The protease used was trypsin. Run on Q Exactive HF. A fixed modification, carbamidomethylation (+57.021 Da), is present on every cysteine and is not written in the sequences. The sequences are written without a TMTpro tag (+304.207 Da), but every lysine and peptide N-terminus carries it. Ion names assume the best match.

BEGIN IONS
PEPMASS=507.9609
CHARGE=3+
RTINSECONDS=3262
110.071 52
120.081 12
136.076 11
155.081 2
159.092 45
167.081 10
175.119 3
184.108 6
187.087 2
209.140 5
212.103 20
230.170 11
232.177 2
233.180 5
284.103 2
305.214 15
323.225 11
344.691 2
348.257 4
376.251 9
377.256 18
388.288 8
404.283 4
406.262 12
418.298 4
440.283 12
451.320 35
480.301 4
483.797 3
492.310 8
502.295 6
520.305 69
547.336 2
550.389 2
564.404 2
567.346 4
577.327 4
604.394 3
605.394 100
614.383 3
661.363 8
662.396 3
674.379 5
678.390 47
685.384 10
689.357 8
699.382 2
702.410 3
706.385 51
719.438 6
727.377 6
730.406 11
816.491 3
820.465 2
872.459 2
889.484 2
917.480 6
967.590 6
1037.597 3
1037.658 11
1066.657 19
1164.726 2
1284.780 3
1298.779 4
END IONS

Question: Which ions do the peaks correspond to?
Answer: 155.081: int PG | 159.092: immonium W | 184.108: int PN-28 | 212.103: int PN | 305.214: intact tag | 406.262: b1 | 451.320: y1 | 492.310: a2 | 520.305: b2 | 605.394: y3 | 678.390: a3 | 689.357: b3-17 | 702.410: y4-17 | 706.385: b3 | 719.438: y4 | 816.491: y5 | 889.484: a5 | 917.480: b5

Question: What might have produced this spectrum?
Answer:
1. TNWPNPGK, probability 99%